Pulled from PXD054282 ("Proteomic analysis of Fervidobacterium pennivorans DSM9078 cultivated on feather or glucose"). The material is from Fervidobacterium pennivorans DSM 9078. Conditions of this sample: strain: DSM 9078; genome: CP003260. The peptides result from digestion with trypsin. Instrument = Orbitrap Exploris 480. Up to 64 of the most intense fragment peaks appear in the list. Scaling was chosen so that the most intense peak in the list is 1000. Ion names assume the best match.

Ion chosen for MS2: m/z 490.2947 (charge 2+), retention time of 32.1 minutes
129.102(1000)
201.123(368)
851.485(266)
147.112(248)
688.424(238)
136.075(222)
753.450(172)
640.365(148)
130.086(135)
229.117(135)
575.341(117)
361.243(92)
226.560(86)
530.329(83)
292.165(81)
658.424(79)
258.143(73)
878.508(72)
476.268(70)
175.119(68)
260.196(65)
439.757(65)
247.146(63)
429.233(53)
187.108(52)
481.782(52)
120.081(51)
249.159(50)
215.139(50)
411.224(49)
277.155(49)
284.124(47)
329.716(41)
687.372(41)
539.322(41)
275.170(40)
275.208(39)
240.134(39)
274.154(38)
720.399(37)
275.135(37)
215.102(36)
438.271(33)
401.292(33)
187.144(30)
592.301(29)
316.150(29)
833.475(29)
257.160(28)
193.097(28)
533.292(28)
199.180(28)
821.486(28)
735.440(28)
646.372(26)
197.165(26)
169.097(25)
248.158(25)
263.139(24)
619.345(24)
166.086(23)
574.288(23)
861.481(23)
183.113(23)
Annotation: {"y1-H2O+": 129.102, "y1-NH3+": 130.086, "Y immonium": 136.075, "y1+": 147.112, "y2+": 260.196, "b2-H2O+": 274.154, "b2-NH3+": 275.135, "b2+": 292.165, "int VDT": 316.150, "y3+": 361.243, "int IVDT": 429.233, "y4+": 476.268, "parent-NH3++": 481.782, "y5+": 575.341, "b5+": 619.345, "y6+": 688.424, "b7+": 833.475, "y7+": 851.485}
Ranked matches:
#1 KYIVDTLK (99%)
PTMs: none | Calculated monoisotopic mass: 978.5750 Da | Mass error: -0.1 ppm | Bond coverage: 7 of 7 | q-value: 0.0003 | Organism: Fervidobacterium pennivorans | Measured neutral mass: 978.575 Da | Stretches of unproven order: none